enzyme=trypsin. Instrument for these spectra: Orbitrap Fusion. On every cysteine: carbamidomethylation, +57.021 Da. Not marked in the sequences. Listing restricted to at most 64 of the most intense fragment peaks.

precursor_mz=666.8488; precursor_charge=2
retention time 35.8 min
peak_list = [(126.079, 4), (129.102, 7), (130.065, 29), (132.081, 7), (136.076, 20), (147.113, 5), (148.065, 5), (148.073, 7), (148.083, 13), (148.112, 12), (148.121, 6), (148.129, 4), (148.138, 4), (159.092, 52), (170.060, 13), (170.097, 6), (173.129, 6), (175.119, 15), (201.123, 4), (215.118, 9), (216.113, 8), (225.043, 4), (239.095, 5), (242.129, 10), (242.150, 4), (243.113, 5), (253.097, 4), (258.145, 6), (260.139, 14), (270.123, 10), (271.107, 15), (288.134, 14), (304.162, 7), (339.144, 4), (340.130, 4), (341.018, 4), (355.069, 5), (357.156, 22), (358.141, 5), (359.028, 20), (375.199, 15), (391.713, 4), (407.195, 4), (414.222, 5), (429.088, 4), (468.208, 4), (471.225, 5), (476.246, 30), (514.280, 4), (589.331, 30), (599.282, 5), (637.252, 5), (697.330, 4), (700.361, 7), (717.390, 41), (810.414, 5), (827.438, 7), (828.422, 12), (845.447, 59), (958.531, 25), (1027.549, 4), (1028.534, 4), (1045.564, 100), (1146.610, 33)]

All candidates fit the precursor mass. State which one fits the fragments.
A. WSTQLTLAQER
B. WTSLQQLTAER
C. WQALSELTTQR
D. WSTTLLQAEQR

WTSLQQLTAER, candidate B. Matches among the b and y ions: 5 for A, 11 for B, 3 for C and 3 for D.

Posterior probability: 99%
Explained peaks:
159.092  imm W
173.129  int(SL-CO)
175.119  y1
201.123  int(SL)
242.150  int(LQ)
260.139  a2
270.123  b2-H2O
288.134  b2
304.162  y2
357.156  b3-H2O
375.199  y3
414.222  y7-H2O^2
476.246  y4
514.280  y9-H2O^2
589.331  y5
599.282  b5-NH3
700.361  y6-NH3
717.390  y6
827.438  y7-H2O
828.422  y7-NH3
845.447  y7
958.531  y8
1027.549  y9-H2O
1028.534  y9-NH3
1045.564  y9
1146.610  y10